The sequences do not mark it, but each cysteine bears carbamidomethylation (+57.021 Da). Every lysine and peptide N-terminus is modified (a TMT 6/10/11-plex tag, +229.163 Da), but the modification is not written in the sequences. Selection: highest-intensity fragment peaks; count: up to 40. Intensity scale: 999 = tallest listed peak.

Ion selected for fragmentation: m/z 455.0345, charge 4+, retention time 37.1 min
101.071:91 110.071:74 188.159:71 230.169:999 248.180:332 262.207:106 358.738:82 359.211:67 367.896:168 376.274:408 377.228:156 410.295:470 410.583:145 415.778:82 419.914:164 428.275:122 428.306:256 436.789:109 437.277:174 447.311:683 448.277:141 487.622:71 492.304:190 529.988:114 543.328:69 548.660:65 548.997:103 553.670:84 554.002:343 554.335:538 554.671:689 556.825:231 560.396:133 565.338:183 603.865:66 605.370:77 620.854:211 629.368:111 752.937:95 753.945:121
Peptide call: EKRQEQIAK
Est. probability: 0.99
Modifications: only the fixed ones
Calculated mass: 1816.1139 Da
Error: -2.8 ppm
Share of listed intensity explained: 47%
Bonds covered: 7 of 8
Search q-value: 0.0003
Protein: Small ribosomal subunit protein eS6 (Rps6, P62754)
Peak labels: tag ion at 230.169 | y2 at 447.311 | y1 at 376.274 | b5-NH3²⁺ at 556.825 | b6-NH3²⁺ at 620.854 | b4-NH3²⁺ at 492.304 | b5²⁺ at 565.338 | b6³⁺ at 419.914 | b5³⁺ at 377.228 | y3 at 560.396 | b3-NH3²⁺ at 428.275 | b6²⁺ at 629.368 | b3²⁺ at 436.789 | Imm-Q at 101.071 | b2²⁺ at 358.738 | b1 at 359.211

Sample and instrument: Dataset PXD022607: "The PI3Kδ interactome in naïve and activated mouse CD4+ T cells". The sample originates from Mus musculus. Proteins were proteolysed with trypsin. The measurements used Q Exactive Plus as the mass spectrometer and HCD for fragmentation.